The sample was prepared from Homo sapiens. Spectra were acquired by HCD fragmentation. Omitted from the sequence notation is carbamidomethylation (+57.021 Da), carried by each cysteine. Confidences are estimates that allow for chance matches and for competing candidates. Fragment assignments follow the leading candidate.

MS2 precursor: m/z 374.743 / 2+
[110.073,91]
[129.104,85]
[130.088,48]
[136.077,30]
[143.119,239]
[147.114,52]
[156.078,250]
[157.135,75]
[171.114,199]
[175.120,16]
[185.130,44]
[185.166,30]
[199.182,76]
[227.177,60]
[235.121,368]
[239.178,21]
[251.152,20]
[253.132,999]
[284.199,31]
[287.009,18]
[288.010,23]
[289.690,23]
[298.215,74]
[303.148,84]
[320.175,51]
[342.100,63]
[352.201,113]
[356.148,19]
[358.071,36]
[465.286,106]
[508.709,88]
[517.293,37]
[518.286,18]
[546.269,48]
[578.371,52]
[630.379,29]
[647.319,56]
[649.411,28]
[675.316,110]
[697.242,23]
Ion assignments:
mz,ion
156.078,y1 +H
253.132,y2 +P
352.201,y3 +V
465.286,y4 +L
578.371,y5 +I
289.690,y5²⁺
649.411,y6 +A
171.114,b2 +VA
284.199,b3 +I
235.121,y2-H2O
143.119,a2
157.135,int(AI-CO)
185.130,int(AI)
199.182,int(IL-CO)
227.177,int(IL)
298.215,int(AIL)
110.073,imm H
Best hit: VAILVPH
Confidence: 99%
Formula: C36H61N9O8; Share of listed intensity explained: 74%; Residues whose order the peaks leave open: none